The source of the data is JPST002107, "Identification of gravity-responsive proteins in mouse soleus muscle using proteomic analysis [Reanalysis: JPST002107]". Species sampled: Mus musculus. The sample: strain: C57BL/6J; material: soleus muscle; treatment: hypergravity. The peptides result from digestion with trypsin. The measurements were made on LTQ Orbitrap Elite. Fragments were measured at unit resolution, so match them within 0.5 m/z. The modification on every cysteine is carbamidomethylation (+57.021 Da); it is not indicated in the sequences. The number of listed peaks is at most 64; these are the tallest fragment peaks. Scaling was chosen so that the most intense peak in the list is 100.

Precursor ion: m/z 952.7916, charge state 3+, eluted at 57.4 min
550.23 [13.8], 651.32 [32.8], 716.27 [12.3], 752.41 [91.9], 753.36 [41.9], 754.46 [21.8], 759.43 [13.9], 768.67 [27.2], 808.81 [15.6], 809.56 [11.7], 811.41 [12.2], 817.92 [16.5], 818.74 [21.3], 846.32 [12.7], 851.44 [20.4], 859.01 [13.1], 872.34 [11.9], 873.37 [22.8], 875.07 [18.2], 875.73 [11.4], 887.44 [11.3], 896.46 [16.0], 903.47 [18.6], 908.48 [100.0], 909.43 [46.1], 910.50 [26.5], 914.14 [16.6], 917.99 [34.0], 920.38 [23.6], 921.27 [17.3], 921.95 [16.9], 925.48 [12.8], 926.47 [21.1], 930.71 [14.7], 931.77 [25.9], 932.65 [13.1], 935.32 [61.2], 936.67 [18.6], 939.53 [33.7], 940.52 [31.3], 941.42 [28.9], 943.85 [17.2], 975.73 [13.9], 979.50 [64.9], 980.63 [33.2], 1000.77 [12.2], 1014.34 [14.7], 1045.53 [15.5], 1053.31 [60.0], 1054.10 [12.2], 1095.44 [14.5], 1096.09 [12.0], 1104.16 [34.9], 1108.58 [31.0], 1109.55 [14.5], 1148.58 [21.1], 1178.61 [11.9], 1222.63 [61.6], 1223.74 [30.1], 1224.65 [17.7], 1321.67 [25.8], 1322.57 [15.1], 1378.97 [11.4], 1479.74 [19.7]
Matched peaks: 550.23 -> y4; 651.32 -> y5 +T; 752.41 -> y6 +T; 851.44 -> y7 +V; 908.48 -> y8 +G; 979.50 -> y9 +A; 1108.58 -> y10 +E; 1222.63 -> y11 +N; 1321.67 -> y12 +V; 1479.74 -> y14 +SA; 921.95 -> y17(2+) +YTV; 768.67 -> b14(2+); 817.92 -> b15(2+) +V; 875.07 -> b16(2+) +N; 939.53 -> b17(2+) +E; 1053.31 -> b20(2+) +AGV; 811.41 -> b8-17; 759.43 -> b14-18(2+); 930.71 -> b17-18(2+); 753.36 -> y6+i; 909.43 -> y8+i; 980.63 -> y9+i; 1109.55 -> y10+i; 1223.74 -> y11+i; 1322.57 -> y12+i
Candidates:
#1 DVNKKDAGWYTVSAVNEAGVTTCNTR (0.90)
Modifications: only the fixed ones
Molecular formula: C120H190N36O43S
Theoretical neutral mass: 2855.3508 Da
Intensity explained: 54%
Cleavages seen: 11 of 25
Protein match: Myotilin (Myot, Q9JIF9)
Observed mass: 2855.353 Da